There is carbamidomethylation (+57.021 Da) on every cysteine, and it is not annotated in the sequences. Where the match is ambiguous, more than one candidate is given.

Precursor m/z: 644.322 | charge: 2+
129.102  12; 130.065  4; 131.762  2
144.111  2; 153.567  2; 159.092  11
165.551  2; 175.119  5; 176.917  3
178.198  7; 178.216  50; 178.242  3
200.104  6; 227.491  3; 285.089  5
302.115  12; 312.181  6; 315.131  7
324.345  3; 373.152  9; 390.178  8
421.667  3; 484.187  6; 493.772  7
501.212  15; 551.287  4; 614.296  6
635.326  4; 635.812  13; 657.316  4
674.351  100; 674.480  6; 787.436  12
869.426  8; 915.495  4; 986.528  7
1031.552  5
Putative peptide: WDAQIPHQHR
Confidence: near certain, 99%
PTMs: none; Elemental formula: C57H82N20O15; Stretches of unproven order: P6-Q8
Interpreted peaks:
175.119  y1
312.181  y2
674.351  y5
787.436  y6
915.495  y7
986.528  y8
493.772  y8^2
551.287  y9^2
302.115  b2
373.152  b3
501.212  b4
614.296  b5
484.187  b4-NH3
635.812  precursor-NH3^2
200.104  int AQ
315.131  int DAQ
159.092  Imm-W

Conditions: The specimen is from Macaca mulatta. Peptides were produced with trypsin as the protease. Data were collected with HCD fragmentation on Orbitrap Fusion Lumos.